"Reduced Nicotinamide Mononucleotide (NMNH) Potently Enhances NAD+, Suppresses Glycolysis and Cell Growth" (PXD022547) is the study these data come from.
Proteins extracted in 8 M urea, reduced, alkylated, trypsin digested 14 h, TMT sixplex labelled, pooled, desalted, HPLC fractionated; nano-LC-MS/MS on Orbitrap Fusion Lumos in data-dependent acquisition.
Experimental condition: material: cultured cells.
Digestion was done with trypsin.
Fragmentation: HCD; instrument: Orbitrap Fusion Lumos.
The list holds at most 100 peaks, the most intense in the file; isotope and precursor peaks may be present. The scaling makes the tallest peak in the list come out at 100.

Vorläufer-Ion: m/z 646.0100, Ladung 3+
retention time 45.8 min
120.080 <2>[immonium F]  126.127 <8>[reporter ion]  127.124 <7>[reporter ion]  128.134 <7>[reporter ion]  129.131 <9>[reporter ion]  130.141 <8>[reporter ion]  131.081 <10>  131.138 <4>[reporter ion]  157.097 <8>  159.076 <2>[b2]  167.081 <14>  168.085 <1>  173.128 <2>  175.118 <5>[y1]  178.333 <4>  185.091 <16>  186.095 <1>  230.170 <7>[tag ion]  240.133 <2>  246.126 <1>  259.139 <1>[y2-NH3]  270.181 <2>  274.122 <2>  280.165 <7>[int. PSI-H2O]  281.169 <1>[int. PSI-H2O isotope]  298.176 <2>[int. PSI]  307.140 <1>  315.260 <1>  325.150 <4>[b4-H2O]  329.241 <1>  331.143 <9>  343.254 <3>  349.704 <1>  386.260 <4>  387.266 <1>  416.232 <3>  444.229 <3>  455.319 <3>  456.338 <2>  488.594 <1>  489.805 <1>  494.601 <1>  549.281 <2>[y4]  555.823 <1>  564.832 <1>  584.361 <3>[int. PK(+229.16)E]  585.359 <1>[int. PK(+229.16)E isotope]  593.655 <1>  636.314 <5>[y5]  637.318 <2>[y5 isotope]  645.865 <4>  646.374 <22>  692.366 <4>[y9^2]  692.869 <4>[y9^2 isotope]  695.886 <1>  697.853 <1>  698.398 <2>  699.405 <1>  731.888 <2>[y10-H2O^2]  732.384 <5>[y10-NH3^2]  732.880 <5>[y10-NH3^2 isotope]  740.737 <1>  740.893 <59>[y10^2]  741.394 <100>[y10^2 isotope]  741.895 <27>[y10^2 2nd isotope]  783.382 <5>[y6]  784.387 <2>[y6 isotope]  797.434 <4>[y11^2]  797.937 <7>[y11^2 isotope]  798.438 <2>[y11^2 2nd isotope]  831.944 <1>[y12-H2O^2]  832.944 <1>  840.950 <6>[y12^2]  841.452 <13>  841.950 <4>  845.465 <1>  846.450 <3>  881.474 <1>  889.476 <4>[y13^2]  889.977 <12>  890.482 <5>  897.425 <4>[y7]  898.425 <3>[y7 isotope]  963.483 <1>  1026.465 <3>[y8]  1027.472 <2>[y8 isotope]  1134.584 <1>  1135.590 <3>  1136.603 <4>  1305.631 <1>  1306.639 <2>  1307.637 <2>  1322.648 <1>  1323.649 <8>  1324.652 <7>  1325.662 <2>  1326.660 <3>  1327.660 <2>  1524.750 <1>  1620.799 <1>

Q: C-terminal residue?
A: That is arginine (R).

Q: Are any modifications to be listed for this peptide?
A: Yes. Reportable: a TMT 6/10/11-plex tag on K7 and carbamidomethylation on C12.

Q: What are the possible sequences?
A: SAPSIPK(+229.16)ENFSC(+57.02)LTR
How sure: 0.99
Alternative assignments: n/a

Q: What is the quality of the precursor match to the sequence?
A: The calculated m/z comes out at 646.0102, for an error of -0.3 ppm.

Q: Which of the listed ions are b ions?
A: b2.

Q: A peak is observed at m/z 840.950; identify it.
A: m/z 840.950: y12^2, the last 12 residues (SIPKENFSCLTR), charge 2+.